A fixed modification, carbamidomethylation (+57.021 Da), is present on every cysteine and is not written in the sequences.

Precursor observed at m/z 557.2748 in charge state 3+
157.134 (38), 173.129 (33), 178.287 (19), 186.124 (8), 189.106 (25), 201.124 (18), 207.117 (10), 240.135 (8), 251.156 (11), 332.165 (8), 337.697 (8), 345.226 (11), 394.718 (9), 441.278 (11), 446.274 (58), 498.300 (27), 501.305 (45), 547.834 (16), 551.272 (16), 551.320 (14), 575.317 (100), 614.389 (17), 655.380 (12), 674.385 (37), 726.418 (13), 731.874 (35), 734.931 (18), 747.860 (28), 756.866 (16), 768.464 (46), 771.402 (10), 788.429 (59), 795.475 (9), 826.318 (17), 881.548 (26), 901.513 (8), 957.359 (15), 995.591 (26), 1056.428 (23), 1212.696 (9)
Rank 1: SGASVGIDDMVIPEKK with an aluminium ion in place of three protons (+23.958 Da) (unlocalised)
ID confidence: 0.40
Precursor neutral mass: 1668.803 Da
Peak labels: 251.156 -> y4(2+), 501.305 -> y4, 551.272 -> precursor-H2O(3+), 614.389 -> y5, 826.318 -> b9, 957.359 -> b10, 1056.428 -> b11

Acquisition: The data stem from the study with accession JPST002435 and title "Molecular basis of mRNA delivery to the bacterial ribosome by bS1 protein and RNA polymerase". The sample material stems from Escherichia coli. Digestion protease: trypsin. MS/MS on Orbitrap Fusion Lumos, fragmentation by HCD.